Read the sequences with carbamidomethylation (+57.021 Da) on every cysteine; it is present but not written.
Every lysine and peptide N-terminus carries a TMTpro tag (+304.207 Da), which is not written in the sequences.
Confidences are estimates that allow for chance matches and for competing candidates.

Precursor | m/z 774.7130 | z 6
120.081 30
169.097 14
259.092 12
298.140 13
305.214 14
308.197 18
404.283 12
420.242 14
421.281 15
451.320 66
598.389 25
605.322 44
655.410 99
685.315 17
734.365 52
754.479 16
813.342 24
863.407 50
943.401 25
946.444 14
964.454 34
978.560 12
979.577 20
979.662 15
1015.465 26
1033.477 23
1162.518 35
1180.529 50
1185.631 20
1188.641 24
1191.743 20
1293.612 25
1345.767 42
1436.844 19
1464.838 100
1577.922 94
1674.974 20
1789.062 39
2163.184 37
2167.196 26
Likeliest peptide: DGQEETSEIIEQIPASESNVEEMVQPAESQANDVGFK, probability 90%
Modified residues: only the fixed ones; Theoretical neutral mass: 4642.2365 Da; Mass error: -0.5 ppm; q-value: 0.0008; Organism: Rattus norvegicus; Precursor neutral mass: 4642.234 Da; Residues whose order the peaks leave open: G2-Q3, S7-E8, I10-D33
Fragment annotation:
120.081 → imm F
169.097 → int. PA
259.092 → int. EE
298.140 → int. PAE
305.214 → cleaved tag
420.242 → b1
451.320 → y1
598.389 → y2
605.322 → b3
655.410 → y3
734.365 → b4
754.479 → y4
863.407 → b5
946.444 → b6-H2O
964.454 → b6
1033.477 → b7-H2O
1162.518 → b8-H2O
1180.529 → b8
1293.612 → b9

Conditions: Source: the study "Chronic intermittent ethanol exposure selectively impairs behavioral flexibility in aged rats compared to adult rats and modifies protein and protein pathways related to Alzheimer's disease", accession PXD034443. The specimen is from Rattus norvegicus. Experimental condition: material: hippocampus; time: aged (70 weeks old at start); tmt mix: ethanol gavage and water gavage rats; fraction: 5. Protein digestion was performed with trypsin. Data acquired on Q Exactive HF.